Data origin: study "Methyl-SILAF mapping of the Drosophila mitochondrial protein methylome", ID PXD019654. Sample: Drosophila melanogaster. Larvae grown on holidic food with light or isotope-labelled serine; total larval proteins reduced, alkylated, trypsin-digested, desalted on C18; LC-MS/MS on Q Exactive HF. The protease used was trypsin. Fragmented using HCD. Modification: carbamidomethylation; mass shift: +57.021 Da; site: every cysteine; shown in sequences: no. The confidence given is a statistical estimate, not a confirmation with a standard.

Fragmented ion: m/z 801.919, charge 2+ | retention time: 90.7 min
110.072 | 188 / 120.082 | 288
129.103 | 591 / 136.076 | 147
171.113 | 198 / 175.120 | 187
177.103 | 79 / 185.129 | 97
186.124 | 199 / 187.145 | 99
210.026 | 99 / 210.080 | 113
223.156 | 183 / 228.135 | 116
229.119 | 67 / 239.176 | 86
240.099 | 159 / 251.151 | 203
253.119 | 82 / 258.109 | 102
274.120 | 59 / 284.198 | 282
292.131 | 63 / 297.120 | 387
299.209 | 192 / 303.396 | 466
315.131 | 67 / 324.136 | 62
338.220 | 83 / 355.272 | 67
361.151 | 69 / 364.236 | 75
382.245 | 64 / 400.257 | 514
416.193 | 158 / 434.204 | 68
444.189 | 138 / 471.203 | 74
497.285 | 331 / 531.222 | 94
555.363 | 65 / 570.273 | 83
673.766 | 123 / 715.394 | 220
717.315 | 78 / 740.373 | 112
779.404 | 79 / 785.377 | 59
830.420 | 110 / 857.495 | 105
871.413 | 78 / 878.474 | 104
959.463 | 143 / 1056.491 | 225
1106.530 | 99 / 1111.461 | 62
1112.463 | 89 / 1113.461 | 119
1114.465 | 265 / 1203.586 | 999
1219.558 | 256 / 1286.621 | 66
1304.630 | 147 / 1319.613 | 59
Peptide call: LGKTPFEDCPVALR (prob. 99%)
Formula: C71H115N19O21S | Monoisotopic mass: 1601.8236 Da | Share of listed intensity explained: 35% | Backbone bonds with an ion: 9 of 13 | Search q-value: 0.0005 | Protein match: Glutathione S transferase T1 (GstT1, Q7K0B6) | Taxon: Drosophila melanogaster | Precursor neutral mass: 1601.823 Da
Peak annotations:
ion	m/z
y_10+	1203.586
b_4+	400.257
immonium F	120.082
int(VAL)	284.198
y_6+	715.394
b_2+	171.113
b_3+	299.209
y_1+	175.120
y_11+	1304.630
y_8+	959.463
y_7+	830.420
y_9+	1106.530
y_11-H2O+	1286.621
y_5+	555.363
b_4-H2O+	382.245